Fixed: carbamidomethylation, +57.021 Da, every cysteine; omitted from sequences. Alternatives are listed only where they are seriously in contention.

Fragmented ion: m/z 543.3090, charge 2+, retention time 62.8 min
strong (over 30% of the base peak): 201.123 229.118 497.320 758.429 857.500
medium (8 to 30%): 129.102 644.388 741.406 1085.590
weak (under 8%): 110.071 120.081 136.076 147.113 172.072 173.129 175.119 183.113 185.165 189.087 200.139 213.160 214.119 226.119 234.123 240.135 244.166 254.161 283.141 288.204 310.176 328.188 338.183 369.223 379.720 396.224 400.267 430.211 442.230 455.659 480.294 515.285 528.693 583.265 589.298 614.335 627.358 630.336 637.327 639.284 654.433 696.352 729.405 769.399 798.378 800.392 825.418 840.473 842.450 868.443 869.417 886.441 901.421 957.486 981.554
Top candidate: DLVNFPRPK
Confidence: 99%
PTMs: none
Calculated monoisotopic mass: 1084.6029 Da
Precursor error: +0.5 ppm
Matched intensity: 76%
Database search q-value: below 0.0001
Protein match: ATP synthase subunit b (g.19717, A0A1B6FY04)
Position in protein: 56-64
Fragment annotation:
120.081: imm F
129.102: y1-H2O
147.113: y1
185.165: LV-CO internal
201.123: a2
213.160: LV internal
214.119: VN internal
229.118: b2
244.166: y2
254.161: PR internal
310.176: b3-H2O
328.188: b3
379.720: y6++
400.267: y3
442.230: b4
480.294: y4-NH3
497.320: y4
589.298: b5
627.358: y5-NH3
644.388: y5
741.406: y6-NH3
758.429: y6
825.418: b7-NH3
840.473: y7-NH3
842.450: b7
857.500: y7

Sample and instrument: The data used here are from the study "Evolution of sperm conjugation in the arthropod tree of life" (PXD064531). Conditions of this sample: organism: Cuerna striata; material: spermatostyles (pooled from several males); extract: SDS-PAGE gel slice, in-gel tryptic digest; fraction: gel slice 2. The proteins had been digested by trypsin. The mass spectrometer used for acquisition was Orbitrap Fusion Lumos.